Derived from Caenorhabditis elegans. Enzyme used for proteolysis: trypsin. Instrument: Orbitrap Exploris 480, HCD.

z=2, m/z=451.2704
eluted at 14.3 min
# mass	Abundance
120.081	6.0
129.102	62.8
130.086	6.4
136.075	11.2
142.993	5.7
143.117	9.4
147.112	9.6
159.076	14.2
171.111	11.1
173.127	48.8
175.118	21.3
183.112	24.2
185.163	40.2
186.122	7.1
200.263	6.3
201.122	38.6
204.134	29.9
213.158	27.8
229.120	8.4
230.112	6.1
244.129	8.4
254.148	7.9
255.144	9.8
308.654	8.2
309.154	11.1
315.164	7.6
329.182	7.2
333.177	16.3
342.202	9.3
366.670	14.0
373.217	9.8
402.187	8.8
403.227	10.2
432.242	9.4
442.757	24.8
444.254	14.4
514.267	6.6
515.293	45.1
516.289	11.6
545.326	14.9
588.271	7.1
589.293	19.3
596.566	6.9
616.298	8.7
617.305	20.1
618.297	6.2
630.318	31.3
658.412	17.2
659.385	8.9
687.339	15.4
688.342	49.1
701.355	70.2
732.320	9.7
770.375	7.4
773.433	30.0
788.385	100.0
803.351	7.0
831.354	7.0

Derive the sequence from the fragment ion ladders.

The precursor's neutral mass is 900.526 Da, given m/z 451.2704 and charge 2+.

We read the y series from the C-terminus, starting from water plus a proton (19.018):
y1 147.112: +128.094 = K
y2 204.134: +57.022 = G
y3 333.177: +129.043 = E
y4 432.242: +99.065 = V
y5 545.326: +113.084 = L/I
y6 658.412: +113.086 = L/I
y7 773.433: +115.021 = D
What is left from the last y ion to MH+: 128.10 = K

Record: peptide KDIIVEGK, matched; mass 900.528 Da, calculated. Note that the steps do not separate L from I.

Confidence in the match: 99%
Identified fragments: 129.10 is y1-H2O+; 773.43 is y7+; 204.13 is y2+; 442.76 is prec-NH3++; 658.41 is y6+; 333.18 is y3+; 545.33 is y5+; 147.11 is y1+; 432.24 is y4+; 244.13 is b2+; 315.16 is y3-H2O+; 186.12 is y2-H2O+; 130.09 is y1-NH3+